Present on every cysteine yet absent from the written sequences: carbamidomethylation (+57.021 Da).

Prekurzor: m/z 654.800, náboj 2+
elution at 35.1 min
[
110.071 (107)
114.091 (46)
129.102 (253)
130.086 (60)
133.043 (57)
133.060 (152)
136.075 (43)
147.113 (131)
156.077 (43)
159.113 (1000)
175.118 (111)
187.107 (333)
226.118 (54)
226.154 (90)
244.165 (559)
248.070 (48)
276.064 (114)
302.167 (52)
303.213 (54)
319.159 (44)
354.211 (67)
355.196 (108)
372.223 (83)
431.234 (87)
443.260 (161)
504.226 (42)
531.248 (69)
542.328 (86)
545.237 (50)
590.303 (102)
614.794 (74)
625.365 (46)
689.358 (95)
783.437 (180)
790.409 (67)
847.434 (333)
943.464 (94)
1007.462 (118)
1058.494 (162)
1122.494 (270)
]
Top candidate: SVN(deam)CGTM(ox)VAQPK (confidence 0.99)
Chemical formula: C52H89N15O20S2
Theoretical neutral mass: 1307.5850 Da
Intensity explained: 81%
Bond coverage: 10 of 11
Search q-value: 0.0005
Protein: Septin (Septin7, E9Q1G8)
Protein positions: 14-25
Neutral mass: 1307.585 Da
Residues the ladder does not order: S1-V2
Annotated peaks:
- y1-H2O, 129.102
- y1-NH3, 130.086
- imm. C(cam), 133.043
- y1, 147.113
- a2, 159.113
- b2, 187.107
- QP internal, 226.118
- y2-H2O, 226.154
- y2, 244.165
- N(deam)C-CO internal, 248.070
- N(deam)C internal, 276.064
- y3-H2O, 354.211
- y3-NH3, 355.196
- y3, 372.223
- y4, 443.260
- y5, 542.328
- y6-CH4SO, 625.365
- y6, 689.358
- y8-CH4SO, 783.437
- y7, 790.409
- y8, 847.434
- y9-CH4SO, 943.464
- y9, 1007.462
- y10-CH4SO, 1058.494
- y10, 1122.494

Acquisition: Sampled organism(s): Mus musculus. Protein cleavage by trypsin.